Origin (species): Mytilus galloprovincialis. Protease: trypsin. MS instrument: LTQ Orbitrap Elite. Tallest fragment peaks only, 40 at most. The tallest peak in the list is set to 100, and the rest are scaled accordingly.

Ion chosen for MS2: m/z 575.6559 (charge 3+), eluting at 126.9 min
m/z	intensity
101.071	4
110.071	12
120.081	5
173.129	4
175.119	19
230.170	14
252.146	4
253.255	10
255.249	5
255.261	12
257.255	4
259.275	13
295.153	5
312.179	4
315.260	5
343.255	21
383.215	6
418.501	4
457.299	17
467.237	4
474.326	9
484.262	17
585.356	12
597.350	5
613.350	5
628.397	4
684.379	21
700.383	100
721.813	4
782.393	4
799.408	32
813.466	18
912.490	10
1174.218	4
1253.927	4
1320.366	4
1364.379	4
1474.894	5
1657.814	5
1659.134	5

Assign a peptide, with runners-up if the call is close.
(+229.16)-LNQDLIDSITAHR
Chance of being right: 99%
Other contenders: none in contention

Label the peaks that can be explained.
700.38 b_4; 799.41 y_7; 684.38 y_6; 343.26 b_1; 175.12 y_1; 813.47 b_5; 484.26 y_4; 457.30 b_2; 230.17 intact tag; 110.07 immonium H; 585.36 b_3; 912.49 y_8; 383.22 y_3; 597.35 y_5; 295.15 y_2-NH3; 315.26 a_1; 467.24 y_4-NH3; 101.07 immonium Q; 312.18 y_2

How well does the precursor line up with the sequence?
The theoretical m/z is 575.6546, which gives an error of +2.2 ppm.